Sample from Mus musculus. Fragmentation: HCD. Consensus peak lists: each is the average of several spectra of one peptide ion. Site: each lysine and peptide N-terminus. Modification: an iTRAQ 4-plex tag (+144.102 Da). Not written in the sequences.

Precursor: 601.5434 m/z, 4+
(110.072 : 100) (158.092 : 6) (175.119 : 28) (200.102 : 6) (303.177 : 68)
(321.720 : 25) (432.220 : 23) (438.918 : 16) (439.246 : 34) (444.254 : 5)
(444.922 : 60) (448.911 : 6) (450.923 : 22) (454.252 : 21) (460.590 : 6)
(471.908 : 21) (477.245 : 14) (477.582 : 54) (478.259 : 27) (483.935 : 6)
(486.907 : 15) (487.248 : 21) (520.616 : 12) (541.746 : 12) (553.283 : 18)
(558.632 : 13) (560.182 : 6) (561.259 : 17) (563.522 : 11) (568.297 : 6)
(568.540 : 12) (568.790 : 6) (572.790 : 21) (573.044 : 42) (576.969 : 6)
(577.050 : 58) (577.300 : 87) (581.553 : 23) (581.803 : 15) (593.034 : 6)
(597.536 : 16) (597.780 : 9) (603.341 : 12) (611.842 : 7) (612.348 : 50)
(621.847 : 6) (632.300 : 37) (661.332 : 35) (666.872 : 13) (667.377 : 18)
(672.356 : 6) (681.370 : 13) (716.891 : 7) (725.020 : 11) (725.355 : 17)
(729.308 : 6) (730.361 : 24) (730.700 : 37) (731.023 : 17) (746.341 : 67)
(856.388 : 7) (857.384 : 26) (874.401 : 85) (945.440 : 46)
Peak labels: 175.119 = y1 | 303.177 = y2 | 432.220 = y3 | 561.259 = y4 | 632.300 = y5 | 746.341 = y6 | 874.401 = y7 | 945.440 = y8 | 541.746 = y9^2 | 661.332 = b9^2 | 486.907 = b10^3 | 553.283 = b12^3 | 158.092 = y1-NH3 | 729.308 = y6-NH3 | 856.388 = y7-H2O | 857.384 = y7-NH3 | 321.720 = b3-H3PO4^2 | 612.348 = b9-H3PO4^2 | 577.050 = prec-H3PO4^4 | 200.102 = int. AQ | 110.072 = imm(H) | 487.248 = b10^3 iso1 | 577.300 = prec-H3PO4^4 iso1
Best candidate: KRS[+79.9663]VSHGSNHAQNAEEQR
Confidence: toss-up
Close rivals: KRSVS[+79.9663]HGSNHAQNAEEQR (long shot); KRSVSHGS[+79.9663]NHAQNAEEQR (long shot)
The doubt is over which residue is modified.